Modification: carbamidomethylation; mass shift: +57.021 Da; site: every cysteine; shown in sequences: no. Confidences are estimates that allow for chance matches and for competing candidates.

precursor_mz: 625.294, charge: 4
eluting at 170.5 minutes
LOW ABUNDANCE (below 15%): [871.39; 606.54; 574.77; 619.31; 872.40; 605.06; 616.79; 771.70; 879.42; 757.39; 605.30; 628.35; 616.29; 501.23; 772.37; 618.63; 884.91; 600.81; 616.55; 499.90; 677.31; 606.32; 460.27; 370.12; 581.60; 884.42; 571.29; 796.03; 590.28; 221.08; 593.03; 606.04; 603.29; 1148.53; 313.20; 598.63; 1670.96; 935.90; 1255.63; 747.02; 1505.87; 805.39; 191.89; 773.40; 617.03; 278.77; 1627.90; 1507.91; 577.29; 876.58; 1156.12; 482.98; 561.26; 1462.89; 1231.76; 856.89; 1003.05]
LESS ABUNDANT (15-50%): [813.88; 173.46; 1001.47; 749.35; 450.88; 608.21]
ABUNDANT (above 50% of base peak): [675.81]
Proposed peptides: no confident match
Precursor neutral mass: 2497.147 Da

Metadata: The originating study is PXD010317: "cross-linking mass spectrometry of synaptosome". The sample was prepared from Mus musculus. Conditions of this sample: run type: fraction series; strain: C57BL/6; material: hippocampus; extract: synaptosome fraction; treatment: DSSO cross-linking; fraction: SCX fraction 18. The digesting enzyme was trypsin. Setup: LTQ Orbitrap Elite, CID.